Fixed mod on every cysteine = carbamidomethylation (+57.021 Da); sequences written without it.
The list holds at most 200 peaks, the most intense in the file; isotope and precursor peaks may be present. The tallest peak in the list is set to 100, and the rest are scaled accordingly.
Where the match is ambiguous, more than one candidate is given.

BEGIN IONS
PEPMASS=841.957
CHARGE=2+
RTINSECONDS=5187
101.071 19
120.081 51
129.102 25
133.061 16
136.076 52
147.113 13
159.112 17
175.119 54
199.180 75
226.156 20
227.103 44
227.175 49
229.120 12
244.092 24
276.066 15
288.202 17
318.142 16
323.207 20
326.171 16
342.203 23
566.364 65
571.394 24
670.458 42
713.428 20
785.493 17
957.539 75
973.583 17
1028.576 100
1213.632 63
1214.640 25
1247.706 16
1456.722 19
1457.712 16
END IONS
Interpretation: LLDQGQAGDN[+0.9840]VGLLLR - 0.99
PTMs: deamidation on N10
Cleavages seen: 10 of 15
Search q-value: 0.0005
Measured neutral mass: 1681.899 Da
What each peak is:
101.07  imm Q
175.12  y1
199.18  a2
227.18  b2
229.12  int LD
244.09  int DQ
288.20  y2
342.20  b3
571.39  y5
670.46  y6
785.49  y7
957.54  y9
1028.58  y10
1213.63  y12
1214.64  y12 13C
1456.72  y14

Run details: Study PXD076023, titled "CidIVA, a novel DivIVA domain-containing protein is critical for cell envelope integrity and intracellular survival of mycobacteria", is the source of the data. The study examines the function of DivIVA-domain proteins of Mycobacterium smegmatis, here the interaction partners of Msm5083 in lipid biogenesis. Anti-FLAG immunoprecipitates from a strain expressing 3XFLAG-tagged Msm5083 and from a control strain carrying the empty 3XFLAG vector, both grown 12 h, were compared in four biological replicates each. Sample conditions: organism: Mycobacterium smegmatis; material: cell lysate immunoprecipitate; treatment: anti-FLAG pull-down; time: 12 h growth. The digestion used trypsin. Which instrument and fragmentation? orbitrap and HCD.